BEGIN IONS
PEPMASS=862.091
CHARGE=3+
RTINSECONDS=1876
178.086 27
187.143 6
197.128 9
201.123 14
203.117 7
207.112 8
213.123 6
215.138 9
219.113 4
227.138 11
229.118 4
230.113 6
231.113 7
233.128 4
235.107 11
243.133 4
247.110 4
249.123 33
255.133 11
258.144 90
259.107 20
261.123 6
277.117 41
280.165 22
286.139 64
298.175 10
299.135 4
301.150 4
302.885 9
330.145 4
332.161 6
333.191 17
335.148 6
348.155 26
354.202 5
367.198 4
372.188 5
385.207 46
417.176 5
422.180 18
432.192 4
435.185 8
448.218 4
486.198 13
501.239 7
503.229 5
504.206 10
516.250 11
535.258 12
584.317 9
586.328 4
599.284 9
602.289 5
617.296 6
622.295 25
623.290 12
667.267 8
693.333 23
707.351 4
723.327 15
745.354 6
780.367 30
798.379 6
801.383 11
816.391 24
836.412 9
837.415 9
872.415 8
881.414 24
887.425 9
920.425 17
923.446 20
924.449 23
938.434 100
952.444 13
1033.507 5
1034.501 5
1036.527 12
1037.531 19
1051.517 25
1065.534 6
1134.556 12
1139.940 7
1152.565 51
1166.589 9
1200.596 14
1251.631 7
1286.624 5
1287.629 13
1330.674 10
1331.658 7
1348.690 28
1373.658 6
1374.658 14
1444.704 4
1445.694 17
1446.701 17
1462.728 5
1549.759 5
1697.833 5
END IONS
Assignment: DIVM[+15.9949]TQAVFSNPVTLGTSASISC[+71.0371]R, 0.30
Neutral mass: 2583.251 Da
Explained peaks: a2 at 201.123, b2 at 229.118, y8++ at 448.218, y6 at 707.351, y9 at 952.444, y10 at 1065.534, y11 at 1166.589

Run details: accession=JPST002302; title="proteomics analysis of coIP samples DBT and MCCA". Organism of origin: Mus musculus. The sample: genotype: wild type; treatment: anti-MCCA antibody pull-down. Protease: trypsin. Data were collected with HCD fragmentation on Q Exactive.